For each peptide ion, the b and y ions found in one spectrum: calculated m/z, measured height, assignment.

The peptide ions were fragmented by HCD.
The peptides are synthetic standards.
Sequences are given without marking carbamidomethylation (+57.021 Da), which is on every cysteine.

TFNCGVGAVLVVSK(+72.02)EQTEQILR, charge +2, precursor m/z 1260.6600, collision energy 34
175.119 = 53 = y1
249.123 = 30 = b2
288.203 = 18 = y2
363.166 = 14 = b3
401.287 = 11 = y3
529.346 = 23 = y4
759.436 = 6 = y6
887.495 = 22 = y7
1016.537 = 24 = y8
1216.653 = 22 = y9
1303.685 = 100 = y10
1402.754 = 87 = y11
1501.822 = 65 = y12
1614.906 = 80 = y13
1713.974 = 39 = y14
1785.012 = 12 = y15
1842.033 = 55 = y16

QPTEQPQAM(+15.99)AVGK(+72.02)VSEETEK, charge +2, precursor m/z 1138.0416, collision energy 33
147.113 = 20 = y1
226.119 = 11 = b2
722.320 = 17 = y6
1197.557 = 23 = b11
1254.578 = 66 = b12
1454.694 = 100 = b13
1553.763 = 25 = b14
1640.795 = 40 = b15

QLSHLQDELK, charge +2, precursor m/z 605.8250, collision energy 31
147.113 = 100 = y1
242.150 = 10 = b2
260.197 = 2 = y2
329.182 = 29 = b3
389.239 = 14 = y3
466.241 = 18 = b4
485.254 = 7 = y8++
579.325 = 27 = b5
745.409 = 1 = y6
822.410 = 43 = b7
1064.537 = 15 = b9

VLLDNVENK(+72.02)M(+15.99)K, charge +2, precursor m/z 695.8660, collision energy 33
147.113 = 15 = y1
213.160 = 100 = b2
294.148 = 16 = y2
326.244 = 5 = b3
441.271 = 5 = b4
494.264 = 14 = y3
555.314 = 4 = b5
608.307 = 25 = y4
737.350 = 44 = y5
836.418 = 15 = y6
950.461 = 23 = y7
1065.488 = 53 = y8
1178.572 = 40 = y9